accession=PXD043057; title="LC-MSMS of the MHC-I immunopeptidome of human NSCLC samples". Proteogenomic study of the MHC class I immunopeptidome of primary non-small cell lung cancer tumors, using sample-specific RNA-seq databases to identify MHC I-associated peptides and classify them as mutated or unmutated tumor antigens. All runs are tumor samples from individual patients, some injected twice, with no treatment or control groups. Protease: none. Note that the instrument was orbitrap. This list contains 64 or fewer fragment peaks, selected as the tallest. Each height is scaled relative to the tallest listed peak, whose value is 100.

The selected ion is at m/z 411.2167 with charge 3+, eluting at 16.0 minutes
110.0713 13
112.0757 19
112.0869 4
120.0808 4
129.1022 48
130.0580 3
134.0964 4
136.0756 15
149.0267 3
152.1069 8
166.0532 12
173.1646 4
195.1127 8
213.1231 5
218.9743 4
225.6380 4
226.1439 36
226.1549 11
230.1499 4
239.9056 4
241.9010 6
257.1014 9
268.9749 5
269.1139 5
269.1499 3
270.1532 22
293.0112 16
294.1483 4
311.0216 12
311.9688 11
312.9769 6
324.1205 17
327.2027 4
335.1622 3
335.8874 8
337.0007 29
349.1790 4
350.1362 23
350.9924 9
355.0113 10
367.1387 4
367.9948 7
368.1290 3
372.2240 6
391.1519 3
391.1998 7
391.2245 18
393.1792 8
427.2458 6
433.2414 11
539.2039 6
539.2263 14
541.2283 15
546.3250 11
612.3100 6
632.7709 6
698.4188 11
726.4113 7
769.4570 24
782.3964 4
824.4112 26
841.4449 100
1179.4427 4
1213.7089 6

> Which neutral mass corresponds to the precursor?
It is 1230.628 Da, since (m/z − 1.00728) × 3 gives that value.

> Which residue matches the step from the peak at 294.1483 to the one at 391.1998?
Gap of 97.0515 observed, consistent with residue mass 97.0528 for proline (P).

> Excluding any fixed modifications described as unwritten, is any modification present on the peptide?
Yes - oxidation on M9.

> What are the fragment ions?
{"166.0532": "y1", "294.1483": "y2", "391.1998": "y3", "225.6380": "b3 2+", "726.4113": "b5", "841.4449": "b6", "230.1499": "y2-CH4SO", "327.2027": "y3-CH4SO", "433.2414": "b3-NH3", "546.3250": "b4-NH3", "824.4112": "b6-NH3", "698.4188": "a5", "110.0713": "Imm-H", "112.0869": "Imm-R-NH3", "136.0756": "Imm-Y"}

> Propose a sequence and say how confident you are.
* RRHLYDPKM(+15.99) (prob. 99%)